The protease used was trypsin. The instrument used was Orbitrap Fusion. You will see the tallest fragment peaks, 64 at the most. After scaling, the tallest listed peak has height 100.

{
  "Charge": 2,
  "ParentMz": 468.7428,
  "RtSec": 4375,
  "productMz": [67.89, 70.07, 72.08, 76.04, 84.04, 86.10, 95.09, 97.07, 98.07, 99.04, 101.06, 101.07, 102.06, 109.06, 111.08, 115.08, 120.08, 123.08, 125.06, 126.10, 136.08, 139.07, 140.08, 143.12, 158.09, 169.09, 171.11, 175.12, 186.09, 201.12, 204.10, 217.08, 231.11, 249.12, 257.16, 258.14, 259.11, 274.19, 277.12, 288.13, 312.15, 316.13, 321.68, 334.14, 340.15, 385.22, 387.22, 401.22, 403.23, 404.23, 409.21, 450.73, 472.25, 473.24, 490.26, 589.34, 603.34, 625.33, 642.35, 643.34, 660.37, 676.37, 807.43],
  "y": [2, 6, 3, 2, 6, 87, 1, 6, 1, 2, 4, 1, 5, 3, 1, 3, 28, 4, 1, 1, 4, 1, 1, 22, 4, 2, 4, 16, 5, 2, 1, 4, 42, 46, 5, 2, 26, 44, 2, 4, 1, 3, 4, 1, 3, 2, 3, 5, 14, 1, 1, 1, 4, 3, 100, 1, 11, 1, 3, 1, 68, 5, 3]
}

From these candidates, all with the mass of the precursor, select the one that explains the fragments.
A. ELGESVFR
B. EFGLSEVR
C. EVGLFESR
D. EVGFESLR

B; EFGLSEVR.

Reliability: very strong, 99%
Labelled peaks:
- 175.12: y(1)+ +R
- 274.19: y(2)+ +V
- 403.23: y(3)+ +E
- 490.26: y(4)+ +S
- 603.34: y(5)+ +L
- 660.37: y(6)+ +G
- 807.43: y(7)+ +F
- 277.12: b(2)+ +EF
- 334.14: b(3)+ +G
- 158.09: y(1)-NH3+
- 257.16: y(2)-NH3+
- 385.22: y(3)-H2O+
- 472.25: y(4)-H2O+
- 473.24: y(4)-NH3+
- 642.35: y(6)-H2O+
- 643.34: y(6)-NH3+
- 321.68: y(6)-H2O++
- 259.11: b(2)-H2O+
- 316.13: b(3)-H2O+
- 102.06: a(1)+
- 249.12: a(2)+
- 143.12: int GL-CO
- 171.11: int GL
- 201.12: int LS
- 217.08: int SE
- 258.14: int GLS
- 72.08: imm(V)
- 84.04: imm(E-H2O)
- 86.10: imm(L/I)
- 120.08: imm(F)